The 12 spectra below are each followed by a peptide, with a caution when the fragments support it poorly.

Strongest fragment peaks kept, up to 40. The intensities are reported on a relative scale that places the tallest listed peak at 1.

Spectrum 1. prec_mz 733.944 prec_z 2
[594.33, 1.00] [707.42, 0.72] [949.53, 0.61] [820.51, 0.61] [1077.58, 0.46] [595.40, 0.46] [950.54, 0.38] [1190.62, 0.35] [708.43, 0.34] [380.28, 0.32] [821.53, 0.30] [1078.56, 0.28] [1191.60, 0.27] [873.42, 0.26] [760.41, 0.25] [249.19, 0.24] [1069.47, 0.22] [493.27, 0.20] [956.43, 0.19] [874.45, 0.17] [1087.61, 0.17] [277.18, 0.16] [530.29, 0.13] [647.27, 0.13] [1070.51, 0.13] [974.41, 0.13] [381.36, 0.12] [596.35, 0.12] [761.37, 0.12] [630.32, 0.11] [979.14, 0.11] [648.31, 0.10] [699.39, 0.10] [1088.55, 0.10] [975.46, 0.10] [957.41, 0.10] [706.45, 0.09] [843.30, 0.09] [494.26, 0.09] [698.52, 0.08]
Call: LYLQELITITQK[Label:2H(4)]
Reliability: near certain
Share of listed intensity explained: 88%; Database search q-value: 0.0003; Residues the ladder does not order: L1-Y2, T10-K12
Labelled peaks:
380.28: y3
493.27: y4
594.33: y5
707.42: y6
820.51: y7
949.53: y8
1077.58: y9
1190.62: y10
277.18: b2
647.27: b5
760.41: b6
873.42: b7
974.41: b8
1087.61: b9
530.29: y9-H2O 2+
630.32: b5-NH3
956.43: b8-H2O
249.19: a2
494.26: y4 isotope
595.40: y5 isotope
708.43: y6 isotope
761.37: b6 isotope
821.53: y7 isotope
874.45: b7 isotope
950.54: y8 isotope
957.41: b8-H2O isotope
975.46: b8 isotope
1078.56: y9 isotope
1088.55: b9 isotope
1191.60: y10 isotope

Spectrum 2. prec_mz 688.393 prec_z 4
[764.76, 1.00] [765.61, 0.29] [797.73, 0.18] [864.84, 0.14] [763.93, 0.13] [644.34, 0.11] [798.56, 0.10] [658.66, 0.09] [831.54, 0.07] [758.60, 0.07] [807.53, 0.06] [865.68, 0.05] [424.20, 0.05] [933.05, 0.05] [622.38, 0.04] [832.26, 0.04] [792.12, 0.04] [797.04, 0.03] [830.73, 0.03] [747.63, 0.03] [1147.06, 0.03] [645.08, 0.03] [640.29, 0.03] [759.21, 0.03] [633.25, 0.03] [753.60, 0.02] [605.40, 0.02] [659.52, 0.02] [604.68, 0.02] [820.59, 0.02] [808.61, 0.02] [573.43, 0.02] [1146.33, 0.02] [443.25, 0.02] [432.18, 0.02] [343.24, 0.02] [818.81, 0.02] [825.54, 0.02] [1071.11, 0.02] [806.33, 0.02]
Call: TGTTVPESIHSFIGDGLVK[Label:2H(4)]PEALNK[Label:2H(4)]K[Label:2H(4)]
Reliability: very likely
Share of listed intensity explained: 49%; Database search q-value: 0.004; Residues the ladder does not order: T1-T4, P6-I9, H10-F12, I13-K19, P20-K26
Labelled peaks:
807.53: y7
747.63: y14 2+
933.05: y17 2+
1146.33: y21 2+
764.76: y21 3+
797.73: y22 3+
864.84: y16 2+ or y24 3+
808.61: y7 isotope

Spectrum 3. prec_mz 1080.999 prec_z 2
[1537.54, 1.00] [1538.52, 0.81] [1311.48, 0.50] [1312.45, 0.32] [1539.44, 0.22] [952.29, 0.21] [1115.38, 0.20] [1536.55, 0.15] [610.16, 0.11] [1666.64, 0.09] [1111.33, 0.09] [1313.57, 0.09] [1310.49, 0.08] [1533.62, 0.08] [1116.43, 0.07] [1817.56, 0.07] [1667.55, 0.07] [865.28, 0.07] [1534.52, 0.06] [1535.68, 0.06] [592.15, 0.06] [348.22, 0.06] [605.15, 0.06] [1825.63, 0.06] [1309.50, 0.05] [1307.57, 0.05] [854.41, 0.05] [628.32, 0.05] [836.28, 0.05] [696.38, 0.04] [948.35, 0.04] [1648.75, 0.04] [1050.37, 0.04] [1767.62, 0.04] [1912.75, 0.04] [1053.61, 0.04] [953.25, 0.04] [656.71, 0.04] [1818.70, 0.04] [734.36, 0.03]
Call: GPVSGTEPEPVYSMEAADYR[Label:13C(6)]
Reliability: very likely
Share of listed intensity explained: 14%; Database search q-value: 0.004; Residues the ladder does not order: G1-E7, P8-E9, P10-V11, S13-D18, Y19-R20
Labelled peaks:
948.35: y8
1111.33: y9
1307.57: y11
1533.62: y13
628.32: b7
854.41: b9
1050.37: b11
1817.56: b18
610.16: b7-H2O
836.28: b9-H2O
1534.52: y13 isotope
1818.70: b18 isotope

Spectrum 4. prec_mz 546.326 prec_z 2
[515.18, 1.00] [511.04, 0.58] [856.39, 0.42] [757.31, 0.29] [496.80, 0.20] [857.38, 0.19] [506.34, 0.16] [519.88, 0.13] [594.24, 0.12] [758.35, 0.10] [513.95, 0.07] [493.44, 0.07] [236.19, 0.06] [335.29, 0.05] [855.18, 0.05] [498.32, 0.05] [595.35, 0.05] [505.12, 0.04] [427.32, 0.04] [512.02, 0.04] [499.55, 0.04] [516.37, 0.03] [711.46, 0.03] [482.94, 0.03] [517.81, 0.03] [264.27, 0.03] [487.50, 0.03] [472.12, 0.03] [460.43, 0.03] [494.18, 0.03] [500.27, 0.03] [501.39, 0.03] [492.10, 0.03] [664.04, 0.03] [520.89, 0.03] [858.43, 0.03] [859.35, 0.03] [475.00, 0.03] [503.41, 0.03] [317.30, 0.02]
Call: VK[Label:13C(6)15N(2)]VYGPGVEK[Label:13C(6)15N(2)]
Reliability: likely
Labelled peaks:
594.24: y6
757.31: y7
856.39: y8
496.80: y9 2+
236.19: b2
335.29: b3
498.32: b4
317.30: b3-H2O
595.35: y6 isotope
758.35: y7 isotope
857.38: y8 isotope

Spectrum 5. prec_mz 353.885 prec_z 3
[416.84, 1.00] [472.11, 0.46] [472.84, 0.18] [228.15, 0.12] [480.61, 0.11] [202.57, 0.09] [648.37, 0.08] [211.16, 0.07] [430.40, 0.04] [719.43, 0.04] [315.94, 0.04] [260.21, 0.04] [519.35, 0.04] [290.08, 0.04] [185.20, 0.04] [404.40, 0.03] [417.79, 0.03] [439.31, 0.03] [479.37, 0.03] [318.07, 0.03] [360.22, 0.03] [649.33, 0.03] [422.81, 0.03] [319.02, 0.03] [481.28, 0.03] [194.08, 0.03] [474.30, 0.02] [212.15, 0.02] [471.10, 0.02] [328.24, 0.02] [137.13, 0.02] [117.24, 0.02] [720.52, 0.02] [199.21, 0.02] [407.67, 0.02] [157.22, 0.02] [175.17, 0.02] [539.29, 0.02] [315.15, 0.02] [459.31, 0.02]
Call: VQLAEDLK[Label:13C(6)15N(2)]K[Label:13C(6)15N(2)]
Reliability: near certain
Share of listed intensity explained: 55%; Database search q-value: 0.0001; Residues the ladder does not order: L7-K9
Labelled peaks:
404.40: y3
202.57: y3 2+
519.35: y4
260.21: y4 2+
648.37: y5
719.43: y6
360.22: y6 2+
416.84: y7 2+
480.61: y8 2+
228.15: b2
137.13: y1-H2O
649.33: y5 isotope
720.52: y6 isotope

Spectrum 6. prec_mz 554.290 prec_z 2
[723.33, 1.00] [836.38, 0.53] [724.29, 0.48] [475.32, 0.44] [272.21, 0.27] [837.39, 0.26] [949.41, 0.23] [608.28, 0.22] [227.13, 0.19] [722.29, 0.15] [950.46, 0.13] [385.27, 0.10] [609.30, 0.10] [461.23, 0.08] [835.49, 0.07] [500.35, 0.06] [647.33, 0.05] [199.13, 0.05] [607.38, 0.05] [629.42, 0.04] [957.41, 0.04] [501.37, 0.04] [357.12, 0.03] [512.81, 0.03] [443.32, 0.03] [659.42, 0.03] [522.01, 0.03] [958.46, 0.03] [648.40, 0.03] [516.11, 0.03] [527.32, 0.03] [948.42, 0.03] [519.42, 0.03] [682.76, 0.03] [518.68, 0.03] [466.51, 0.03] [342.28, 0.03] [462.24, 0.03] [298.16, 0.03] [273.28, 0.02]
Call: SALLDFYM[Oxidation]K[Label:2H(4)]
Reliability: near certain
Share of listed intensity explained: 80%; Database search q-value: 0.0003; Residues the ladder does not order: S1-A2
Labelled peaks:
298.16: y2
461.23: y3
608.28: y4
723.33: y5
836.38: y6
949.41: y7
475.32: y7 2+
272.21: b3
385.27: b4
500.35: b5
647.33: b6
957.41: b8
629.42: b6-H2O
462.24: y3 isotope
609.30: y4 isotope
724.29: y5 isotope
837.39: y6 isotope
950.46: y7 isotope

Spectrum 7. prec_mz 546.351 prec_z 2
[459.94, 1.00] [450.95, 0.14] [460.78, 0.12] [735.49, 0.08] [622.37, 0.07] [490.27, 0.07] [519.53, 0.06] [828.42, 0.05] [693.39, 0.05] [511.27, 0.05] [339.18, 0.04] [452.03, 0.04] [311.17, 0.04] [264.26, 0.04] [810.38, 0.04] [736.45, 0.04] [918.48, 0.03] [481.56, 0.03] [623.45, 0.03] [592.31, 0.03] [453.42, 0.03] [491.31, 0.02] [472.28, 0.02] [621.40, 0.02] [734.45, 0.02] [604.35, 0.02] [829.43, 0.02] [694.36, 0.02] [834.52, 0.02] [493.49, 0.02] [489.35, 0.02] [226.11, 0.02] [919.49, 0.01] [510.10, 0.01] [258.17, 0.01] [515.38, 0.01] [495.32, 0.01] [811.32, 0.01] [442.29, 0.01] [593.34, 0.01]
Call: EGAVLK[Label:2H(4)]PELK[Label:2H(4)]
Reliability: near certain
Share of listed intensity explained: 24%; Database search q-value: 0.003; Residues the ladder does not order: E1-G2, A3-V4, P7-E8, L9-K10
Labelled peaks:
264.26: y2
490.27: y4
622.37: y5
735.49: y6
453.42: y8 2+
828.42: b8
472.28: y4-H2O
604.35: y5-H2O
339.18: b4-H2O
810.38: b8-H2O
491.31: y4 isotope
623.45: y5 isotope
736.45: y6 isotope
829.43: b8 isotope

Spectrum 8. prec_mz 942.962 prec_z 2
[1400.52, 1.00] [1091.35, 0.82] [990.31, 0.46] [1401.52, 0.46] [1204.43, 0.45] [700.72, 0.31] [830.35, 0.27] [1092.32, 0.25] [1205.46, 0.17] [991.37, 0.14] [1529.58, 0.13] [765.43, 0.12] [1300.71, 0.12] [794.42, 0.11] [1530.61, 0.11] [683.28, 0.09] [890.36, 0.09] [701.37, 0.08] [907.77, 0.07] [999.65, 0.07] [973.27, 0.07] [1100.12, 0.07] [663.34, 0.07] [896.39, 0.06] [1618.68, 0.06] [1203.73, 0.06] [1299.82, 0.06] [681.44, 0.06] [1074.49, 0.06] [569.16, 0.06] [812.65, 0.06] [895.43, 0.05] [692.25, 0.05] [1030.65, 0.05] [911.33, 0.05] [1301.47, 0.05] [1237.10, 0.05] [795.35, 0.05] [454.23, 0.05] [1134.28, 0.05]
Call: ELIEPVLTC[Carbamidomethyl]FNDADSR[Label:13C(6)]
Reliability: near certain
Share of listed intensity explained: 83%; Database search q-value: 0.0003; Residues the ladder does not order: E1-I3, P5-V6, A13-R16
Labelled peaks:
454.23: y4
569.16: y5
683.28: y6
830.35: y7
990.31: y8
1091.35: y9
1204.43: y10
1400.52: y12
700.72: y12 2+
1529.58: y13
765.43: y13 2+
681.44: b6
794.42: b7
895.43: b8
973.27: y8-NH3
1074.49: y9-NH3
663.34: b6-H2O
795.35: b7 isotope
991.37: y8 isotope
1092.32: y9 isotope
1205.46: y10 isotope
1401.52: y12 isotope
1530.61: y13 isotope

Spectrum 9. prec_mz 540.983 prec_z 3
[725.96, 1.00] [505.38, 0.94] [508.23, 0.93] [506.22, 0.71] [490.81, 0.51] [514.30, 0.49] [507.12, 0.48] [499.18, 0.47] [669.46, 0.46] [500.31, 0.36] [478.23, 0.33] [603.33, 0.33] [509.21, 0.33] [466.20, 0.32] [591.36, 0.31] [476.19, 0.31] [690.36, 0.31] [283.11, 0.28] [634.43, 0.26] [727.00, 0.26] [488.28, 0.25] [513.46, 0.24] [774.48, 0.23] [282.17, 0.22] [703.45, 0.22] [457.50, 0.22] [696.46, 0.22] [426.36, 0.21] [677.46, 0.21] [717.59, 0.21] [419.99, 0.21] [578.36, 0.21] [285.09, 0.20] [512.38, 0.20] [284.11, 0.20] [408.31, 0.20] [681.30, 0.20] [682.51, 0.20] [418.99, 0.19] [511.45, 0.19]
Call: GLLR[Label:13C(6)15N(4)]QPQQVIHGEK[Label:13C(6)15N(2)]
Reliability: near certain
Share of listed intensity explained: 23%; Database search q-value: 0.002; Residues the ladder does not order: G1-L2, L3-Q5, P6-Q8, H11-K14
Labelled peaks:
478.23: y4
591.36: y5
690.36: y6
725.96: y12 2+
578.36: b5
466.20: b8 2+
457.50: b8-H2O 2+
669.46: y11 2+ or b12 2+

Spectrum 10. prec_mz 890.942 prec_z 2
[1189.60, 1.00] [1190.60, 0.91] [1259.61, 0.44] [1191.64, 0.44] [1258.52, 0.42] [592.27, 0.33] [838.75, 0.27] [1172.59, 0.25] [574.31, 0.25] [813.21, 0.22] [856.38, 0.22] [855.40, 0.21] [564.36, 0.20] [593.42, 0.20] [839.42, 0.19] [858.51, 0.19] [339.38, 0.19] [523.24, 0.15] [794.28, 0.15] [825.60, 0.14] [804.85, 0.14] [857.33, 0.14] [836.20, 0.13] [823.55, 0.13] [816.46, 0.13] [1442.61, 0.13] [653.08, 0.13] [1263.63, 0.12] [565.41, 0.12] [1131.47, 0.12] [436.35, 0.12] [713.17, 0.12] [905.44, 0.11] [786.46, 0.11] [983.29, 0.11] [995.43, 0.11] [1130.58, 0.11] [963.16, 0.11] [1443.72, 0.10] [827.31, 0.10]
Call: GVGSGPHPPDTQQPSPSK[Label:13C(6)15N(2)]
Reliability: very likely
Share of listed intensity explained: 49%; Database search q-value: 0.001; Residues the ladder does not order: G1-H7, D10-Q12, P14-S15, P16-K18
Labelled peaks:
339.38: y3
523.24: y5
995.43: y9
1189.60: y11
592.27: b7
786.46: b9
1130.58: b12
1258.52: b13
1442.61: b15
1172.59: y11-NH3
574.31: b7-H2O
564.36: a7
1190.60: y11 isotope
1443.72: b15 isotope

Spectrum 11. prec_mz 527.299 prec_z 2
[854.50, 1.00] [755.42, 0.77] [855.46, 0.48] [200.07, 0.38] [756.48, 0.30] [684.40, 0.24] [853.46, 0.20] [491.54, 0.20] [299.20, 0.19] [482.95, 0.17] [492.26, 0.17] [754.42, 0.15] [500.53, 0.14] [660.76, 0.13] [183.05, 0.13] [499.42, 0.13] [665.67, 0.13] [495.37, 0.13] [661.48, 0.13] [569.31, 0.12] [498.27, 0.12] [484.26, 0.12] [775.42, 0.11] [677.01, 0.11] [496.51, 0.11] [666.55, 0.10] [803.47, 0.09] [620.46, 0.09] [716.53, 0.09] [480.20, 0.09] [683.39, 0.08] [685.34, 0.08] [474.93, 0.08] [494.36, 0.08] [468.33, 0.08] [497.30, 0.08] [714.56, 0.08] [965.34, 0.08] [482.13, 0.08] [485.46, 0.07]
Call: AQVADAFLSK[Label:2H(4)]
Reliability: near certain
Share of listed intensity explained: 56%; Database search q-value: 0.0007; Residues the ladder does not order: A1-Q2, F7-K10
Labelled peaks:
498.27: y4
569.31: y5
684.40: y6
755.42: y7
854.50: y8
200.07: b2
299.20: b3
482.95: y9-H2O 2+
183.05: b2-NH3
468.33: b5-NH3
756.48: y7 isotope
855.46: y8 isotope

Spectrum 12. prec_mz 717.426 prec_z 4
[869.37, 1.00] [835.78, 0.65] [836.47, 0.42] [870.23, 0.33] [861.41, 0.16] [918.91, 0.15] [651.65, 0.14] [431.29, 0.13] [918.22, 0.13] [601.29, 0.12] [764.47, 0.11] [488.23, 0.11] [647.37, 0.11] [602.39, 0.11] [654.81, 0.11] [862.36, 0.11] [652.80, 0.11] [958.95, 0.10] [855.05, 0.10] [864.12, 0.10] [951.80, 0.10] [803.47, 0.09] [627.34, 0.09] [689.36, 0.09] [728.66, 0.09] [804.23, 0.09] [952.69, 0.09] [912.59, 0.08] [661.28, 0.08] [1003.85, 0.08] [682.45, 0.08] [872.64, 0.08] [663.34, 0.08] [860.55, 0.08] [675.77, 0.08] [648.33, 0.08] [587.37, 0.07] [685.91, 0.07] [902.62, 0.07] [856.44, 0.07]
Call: IFTPLLHQIELEK[Label:2H(4)]PK[Label:2H(4)]PIPYIYGSR[Label:13C(6)]
Reliability: near certain
Share of listed intensity explained: 28%; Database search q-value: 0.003; Residues the ladder does not order: I1-T3, P4-Q8, E10-I17, Y21-R24
Labelled peaks:
488.23: y4
601.29: y5
764.47: y6
861.41: y7
902.62: y15 2+
958.95: y16 2+
835.78: y21 3+
1003.85: b17 2+
431.29: y7 2+ or a4
862.36: y7 isotope

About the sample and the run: The sample was sourced from Homo sapiens. The sample: strain: RPE-1; material: cell lysate; extract: GFP nanotrap immunoprecipitation; silac channels: GFP (light), GFP-SNX3 (medium), GFP-SNX12 (heavy). Proteolytic enzyme: trypsin. Instrument = LTQ Orbitrap Velos; fragmentation = CID. The fragment scans are low resolution (about ±0.5 m/z).